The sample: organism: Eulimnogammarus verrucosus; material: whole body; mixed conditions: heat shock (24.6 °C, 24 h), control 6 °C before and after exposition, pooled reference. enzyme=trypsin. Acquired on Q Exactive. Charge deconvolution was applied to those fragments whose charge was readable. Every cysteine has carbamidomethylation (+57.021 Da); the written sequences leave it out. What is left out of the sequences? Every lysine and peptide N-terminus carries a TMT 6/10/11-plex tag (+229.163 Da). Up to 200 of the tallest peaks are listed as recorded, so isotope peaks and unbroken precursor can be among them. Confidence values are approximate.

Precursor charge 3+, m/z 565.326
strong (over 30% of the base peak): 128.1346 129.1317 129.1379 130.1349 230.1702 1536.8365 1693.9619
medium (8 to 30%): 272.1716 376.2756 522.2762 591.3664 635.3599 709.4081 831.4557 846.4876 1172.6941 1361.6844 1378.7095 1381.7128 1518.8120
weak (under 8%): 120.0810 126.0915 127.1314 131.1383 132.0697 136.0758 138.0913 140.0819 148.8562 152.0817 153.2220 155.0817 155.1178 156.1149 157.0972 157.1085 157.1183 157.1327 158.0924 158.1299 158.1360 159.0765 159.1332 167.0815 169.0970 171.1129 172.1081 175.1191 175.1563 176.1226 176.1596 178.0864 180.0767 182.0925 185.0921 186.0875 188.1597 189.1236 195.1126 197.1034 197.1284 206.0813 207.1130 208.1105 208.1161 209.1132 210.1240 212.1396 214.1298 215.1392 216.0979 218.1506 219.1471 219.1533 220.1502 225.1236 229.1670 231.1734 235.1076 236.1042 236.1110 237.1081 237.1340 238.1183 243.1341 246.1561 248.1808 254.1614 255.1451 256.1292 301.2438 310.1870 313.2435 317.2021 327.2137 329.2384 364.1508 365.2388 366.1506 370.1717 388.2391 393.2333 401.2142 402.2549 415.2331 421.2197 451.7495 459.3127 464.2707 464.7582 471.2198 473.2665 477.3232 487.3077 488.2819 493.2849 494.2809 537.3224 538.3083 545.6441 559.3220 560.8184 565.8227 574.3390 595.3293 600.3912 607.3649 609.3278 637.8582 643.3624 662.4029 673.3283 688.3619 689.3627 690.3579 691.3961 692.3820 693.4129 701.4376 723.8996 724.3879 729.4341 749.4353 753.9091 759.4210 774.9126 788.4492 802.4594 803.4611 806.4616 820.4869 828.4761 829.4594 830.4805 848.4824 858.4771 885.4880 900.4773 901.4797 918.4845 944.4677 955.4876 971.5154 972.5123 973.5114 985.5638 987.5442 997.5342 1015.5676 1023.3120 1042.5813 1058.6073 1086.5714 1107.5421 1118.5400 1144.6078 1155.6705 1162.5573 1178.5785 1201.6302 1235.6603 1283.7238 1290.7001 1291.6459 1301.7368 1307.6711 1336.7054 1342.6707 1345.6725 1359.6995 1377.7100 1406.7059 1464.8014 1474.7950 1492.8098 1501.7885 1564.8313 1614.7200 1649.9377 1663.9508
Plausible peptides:
1. YELGRPSANTK, confident
Share of listed intensity explained: 63% | Cleavages seen: 10 of 10 | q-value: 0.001 | Neutral mass: 1692.956 Da | Order not shown by the fragments: none
Fragment matches: reporter ion (127.1314), reporter ion (128.1346), reporter ion (129.1317), reporter ion (129.1379), reporter ion (130.1349), reporter ion (131.1383), immonium Y (136.0758), whole tag (230.1702), whole tag 13C (231.1734), int(PSA-H2O) (238.1183), int(PSA) (256.1292), int(LGR) (327.2137), a1 (365.2388), int(PSAN) (370.1717), y1 (376.2756), b1 (393.2333), y6-NH3^2 (415.2331), y2-H2O (459.3127), b6-H2O^2 (464.2707), b6-NH3^2 (464.7582), int(PSANT) (471.2198), b6^2 (473.2665), y2 (477.3232), y7-NH3^2 (493.2849), a2 (494.2809), b2 (522.2762), p-H2O^3 (559.3220), y3-NH3 (574.3390), y3 (591.3664), a3 (607.3649), b9^2 (609.3278), b3 (635.3599), y4 (662.4029), b4 (692.3820), y5 (749.4353), a5 (820.4869), y6-H2O (828.4761), y6-NH3 (829.4594), b5-NH3 (831.4557), y6 (846.4876), b5 (848.4824), y7-NH3 (985.5638), y8-NH3 (1042.5813), b8-NH3 (1086.5714), y9-NH3 (1155.6705), y9 (1172.6941), y10-H2O (1283.7238), y10 (1301.7368), p (1693.9619)